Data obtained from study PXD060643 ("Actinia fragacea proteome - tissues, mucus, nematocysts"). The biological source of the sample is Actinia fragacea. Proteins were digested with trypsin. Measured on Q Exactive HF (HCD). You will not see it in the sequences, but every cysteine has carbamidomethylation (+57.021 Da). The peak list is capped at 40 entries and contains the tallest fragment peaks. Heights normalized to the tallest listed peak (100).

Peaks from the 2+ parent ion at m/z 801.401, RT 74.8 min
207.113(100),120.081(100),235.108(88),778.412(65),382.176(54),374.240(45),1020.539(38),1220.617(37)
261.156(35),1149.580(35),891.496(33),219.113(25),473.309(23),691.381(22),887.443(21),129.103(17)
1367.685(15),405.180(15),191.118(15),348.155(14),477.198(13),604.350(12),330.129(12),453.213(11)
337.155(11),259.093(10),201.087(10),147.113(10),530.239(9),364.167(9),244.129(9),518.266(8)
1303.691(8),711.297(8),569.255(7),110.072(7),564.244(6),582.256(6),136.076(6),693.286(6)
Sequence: SFFAEEISSMVLNK (99%)
Mods: none; Formula: C72H112N16O23S; Calculated monoisotopic mass: 1600.7807 Da; Explained intensity: 92%; Bonds covered: 12 of 13; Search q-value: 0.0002; Source protein: Heat shock cognate 71 kDa protein (LOC116288647, A0A6P8HFH9); Neutral mass: 1600.787 Da
Assigned peaks: 120.081 imm F, 129.103 y1-H2O, 147.113 y1, 191.118 int(FA-CO), 201.087 int(AE), 207.113 a2, 219.113 int(FA), 235.108 b2, 244.129 y2-NH3, 259.093 int(EE), 261.156 y2, 330.129 int(AEE), 348.155 int(FAE), 364.167 b3-H2O, 374.240 y3, 382.176 b3, 405.180 int(SSMV), 453.213 b4, 473.309 y4, 477.198 int(FAEE), 564.244 b5-H2O, 582.256 b5, 604.350 y5, 691.381 y6, 693.286 b6-H2O, 711.297 b6, 778.412 y7, 891.496 y8, 1020.539 y9, 1149.580 y10, 1220.617 y11, 1367.685 y12